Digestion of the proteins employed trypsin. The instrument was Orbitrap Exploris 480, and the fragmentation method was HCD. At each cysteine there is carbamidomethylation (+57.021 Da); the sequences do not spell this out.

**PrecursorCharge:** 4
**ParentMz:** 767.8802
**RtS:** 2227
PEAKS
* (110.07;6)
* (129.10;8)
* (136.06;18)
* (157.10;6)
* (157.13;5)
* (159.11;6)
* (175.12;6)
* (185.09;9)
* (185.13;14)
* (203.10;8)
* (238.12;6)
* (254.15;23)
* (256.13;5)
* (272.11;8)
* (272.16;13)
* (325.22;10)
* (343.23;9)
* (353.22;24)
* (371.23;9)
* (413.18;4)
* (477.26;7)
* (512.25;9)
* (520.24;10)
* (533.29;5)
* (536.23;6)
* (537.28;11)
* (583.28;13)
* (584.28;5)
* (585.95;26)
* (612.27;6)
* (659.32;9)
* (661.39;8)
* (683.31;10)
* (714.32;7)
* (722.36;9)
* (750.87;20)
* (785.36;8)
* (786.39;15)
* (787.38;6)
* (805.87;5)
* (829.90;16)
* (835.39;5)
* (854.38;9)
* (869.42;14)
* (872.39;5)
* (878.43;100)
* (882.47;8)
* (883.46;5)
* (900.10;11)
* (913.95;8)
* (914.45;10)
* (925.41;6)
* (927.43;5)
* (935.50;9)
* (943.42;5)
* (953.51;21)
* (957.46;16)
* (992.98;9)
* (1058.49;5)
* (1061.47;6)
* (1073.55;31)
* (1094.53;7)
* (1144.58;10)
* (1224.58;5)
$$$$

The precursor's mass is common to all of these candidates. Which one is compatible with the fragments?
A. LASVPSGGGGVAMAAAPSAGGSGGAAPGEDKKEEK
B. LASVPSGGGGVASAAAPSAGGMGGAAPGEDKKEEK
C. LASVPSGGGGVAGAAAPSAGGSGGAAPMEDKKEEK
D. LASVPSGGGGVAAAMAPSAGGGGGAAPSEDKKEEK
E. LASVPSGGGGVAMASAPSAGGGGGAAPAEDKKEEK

E - LASVPSGGGGVAMASAPSAGGGGGAAPAEDKKEEK.

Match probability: 99%
Fragment annotation:
129.10 y1-H2O
157.10 int GV
157.13 a2
185.09 int PS
185.13 b2
203.10 y3++
238.12 int SAP-H2O
254.15 b3-H2O
256.13 int SAP
272.16 b3
343.23 a4
353.22 b4-H2O
371.23 b4
413.18 int PSGGGG
533.29 y4
537.28 y9++
585.95 y19+++
661.39 y5
722.36 y15++
750.87 y16++
786.39 y17++
829.90 y18++
869.42 y19-H2O++
878.43 y19++
882.47 b11
900.10 y31+++
913.95 y20++
914.45 y20++ isotope
935.50 b12-H2O
953.51 b12
957.46 y21++
992.98 y22++
1058.49 y23++
1073.55 y9
1144.58 y10